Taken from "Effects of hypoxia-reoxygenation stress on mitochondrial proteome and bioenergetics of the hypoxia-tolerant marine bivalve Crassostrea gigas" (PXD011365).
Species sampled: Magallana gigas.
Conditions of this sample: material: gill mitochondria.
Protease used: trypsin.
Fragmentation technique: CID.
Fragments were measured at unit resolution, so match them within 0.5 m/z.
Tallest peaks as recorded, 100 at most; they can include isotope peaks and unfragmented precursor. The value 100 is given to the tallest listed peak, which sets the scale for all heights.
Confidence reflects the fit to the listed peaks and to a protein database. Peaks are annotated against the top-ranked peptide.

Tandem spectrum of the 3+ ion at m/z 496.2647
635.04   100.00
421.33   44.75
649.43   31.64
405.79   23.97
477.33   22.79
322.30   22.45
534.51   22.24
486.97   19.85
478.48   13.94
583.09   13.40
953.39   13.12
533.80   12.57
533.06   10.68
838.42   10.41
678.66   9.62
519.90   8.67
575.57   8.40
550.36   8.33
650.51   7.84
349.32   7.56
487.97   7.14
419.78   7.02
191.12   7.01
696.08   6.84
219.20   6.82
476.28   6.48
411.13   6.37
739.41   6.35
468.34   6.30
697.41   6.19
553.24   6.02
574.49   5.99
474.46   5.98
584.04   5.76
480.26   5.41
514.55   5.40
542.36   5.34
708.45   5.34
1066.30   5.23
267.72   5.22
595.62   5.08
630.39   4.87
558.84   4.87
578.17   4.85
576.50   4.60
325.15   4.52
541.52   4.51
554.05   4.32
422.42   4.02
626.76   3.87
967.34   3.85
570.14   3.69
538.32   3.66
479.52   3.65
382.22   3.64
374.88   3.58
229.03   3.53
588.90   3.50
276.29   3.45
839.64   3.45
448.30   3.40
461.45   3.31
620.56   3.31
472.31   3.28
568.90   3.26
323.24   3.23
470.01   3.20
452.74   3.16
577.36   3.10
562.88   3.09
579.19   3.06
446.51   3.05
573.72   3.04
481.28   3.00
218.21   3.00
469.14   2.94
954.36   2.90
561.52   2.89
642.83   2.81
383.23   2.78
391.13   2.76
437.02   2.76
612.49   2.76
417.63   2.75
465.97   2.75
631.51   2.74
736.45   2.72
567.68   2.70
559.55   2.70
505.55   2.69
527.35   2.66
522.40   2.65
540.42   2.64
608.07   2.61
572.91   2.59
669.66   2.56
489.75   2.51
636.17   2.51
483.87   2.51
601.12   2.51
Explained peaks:
322.30: y2
421.33: y3
534.51: y4
649.43: y5
635.04: y10^2
219.20: b2
448.30: b4
739.41: b6
838.42: b7
953.39: b8
477.33: b8^2
533.80: b9^2
422.42: y3 13C
650.51: y5 13C
954.36: b8 13C
Putative peptide: AFNDKYVDIVFR
Match probability: 0.99
Modified residues: none; Chemical formula: C70H103N17O19; Calculated mass: 1485.7616 Da; Matched intensity: 43%; Cleavages seen: 7 of 11; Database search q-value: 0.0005; Measured neutral mass: 1485.772 Da